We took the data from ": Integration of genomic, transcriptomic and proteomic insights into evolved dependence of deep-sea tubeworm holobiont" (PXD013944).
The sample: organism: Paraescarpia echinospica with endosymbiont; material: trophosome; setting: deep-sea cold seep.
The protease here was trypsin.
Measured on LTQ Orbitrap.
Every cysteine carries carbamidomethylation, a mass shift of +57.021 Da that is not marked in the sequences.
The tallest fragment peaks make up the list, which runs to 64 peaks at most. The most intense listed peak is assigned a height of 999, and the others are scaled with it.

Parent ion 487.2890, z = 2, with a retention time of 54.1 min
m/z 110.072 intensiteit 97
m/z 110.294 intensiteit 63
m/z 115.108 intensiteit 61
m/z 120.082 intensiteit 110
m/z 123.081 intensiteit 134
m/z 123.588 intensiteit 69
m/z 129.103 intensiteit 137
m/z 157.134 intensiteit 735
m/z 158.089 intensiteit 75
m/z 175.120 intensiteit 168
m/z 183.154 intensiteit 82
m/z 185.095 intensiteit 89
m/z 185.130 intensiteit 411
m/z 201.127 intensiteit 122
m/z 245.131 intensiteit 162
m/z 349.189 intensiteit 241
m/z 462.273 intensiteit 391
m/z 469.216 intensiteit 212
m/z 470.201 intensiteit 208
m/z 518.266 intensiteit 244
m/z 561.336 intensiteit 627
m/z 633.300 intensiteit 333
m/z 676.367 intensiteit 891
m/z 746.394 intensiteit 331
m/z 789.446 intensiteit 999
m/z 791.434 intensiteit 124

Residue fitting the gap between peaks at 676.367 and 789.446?
The spacing comes out at 113.079. That corresponds to leucine or isoleucine (L/I), residue mass 113.084.

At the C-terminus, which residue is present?
Arginine, R.

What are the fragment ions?
789.446 [y7], 676.367 [y6], 157.134 [a2], 561.336 [y5], 185.130 [b2], 462.273 [y4], 349.189 [y3], 175.120 [y1], 245.131 [y2-17], 158.089 [y1-17]

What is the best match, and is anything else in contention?
AIIDVLSSR [99%]

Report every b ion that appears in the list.
b2.